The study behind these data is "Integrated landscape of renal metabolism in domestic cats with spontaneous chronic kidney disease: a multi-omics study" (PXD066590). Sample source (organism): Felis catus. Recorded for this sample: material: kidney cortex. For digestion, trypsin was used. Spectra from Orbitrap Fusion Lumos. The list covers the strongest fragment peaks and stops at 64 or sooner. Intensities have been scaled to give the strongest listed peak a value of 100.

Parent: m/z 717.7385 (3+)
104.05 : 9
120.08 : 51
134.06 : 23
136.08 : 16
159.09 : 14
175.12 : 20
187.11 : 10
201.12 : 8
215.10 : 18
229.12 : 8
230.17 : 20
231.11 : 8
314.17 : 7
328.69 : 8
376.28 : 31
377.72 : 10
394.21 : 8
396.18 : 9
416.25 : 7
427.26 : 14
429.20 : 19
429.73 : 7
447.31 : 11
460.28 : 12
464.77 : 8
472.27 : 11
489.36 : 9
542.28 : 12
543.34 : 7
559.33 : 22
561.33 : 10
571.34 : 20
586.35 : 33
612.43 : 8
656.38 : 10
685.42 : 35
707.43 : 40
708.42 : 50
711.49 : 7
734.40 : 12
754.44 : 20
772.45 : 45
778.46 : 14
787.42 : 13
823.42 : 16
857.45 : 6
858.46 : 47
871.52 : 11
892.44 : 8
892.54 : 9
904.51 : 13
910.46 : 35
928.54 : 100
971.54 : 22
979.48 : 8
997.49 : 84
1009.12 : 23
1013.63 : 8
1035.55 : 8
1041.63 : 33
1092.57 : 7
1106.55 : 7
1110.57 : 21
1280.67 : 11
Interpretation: (+229.16)-WGIVSVGLISSDFTTALR
Posterior probability: 99%
PTMs: a TMT 6/10/11-plex tag on the N-terminus
Error: -0.1 ppm
Matched intensity: 52%
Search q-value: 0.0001
Source protein: Trans-1,2-dihydrobenzene-1,2-diol dehydrogenase (BAX, A0ABI7Y9R1)
Residues: 5-22
Organism: Felis catus
Precursor neutral mass: 2150.194 Da
Assignments:
  120.08 imm F
  159.09 imm W
  175.12 y1
  187.11 VS internal
  201.12 IS internal
  230.17 tag ion
  416.25 b1
  460.28 y4
  561.33 y5
  586.35 b3
  685.42 b4
  754.44 b5-H2O
  772.45 b5
  823.42 y7
  871.52 b6
  892.44 y8-H2O
  910.46 y8
  928.54 b7
  979.48 y9-H2O
  997.49 y9
  1013.63 a8
  1041.63 b8
  1092.57 y10-H2O
  1110.57 y10
  1280.67 y12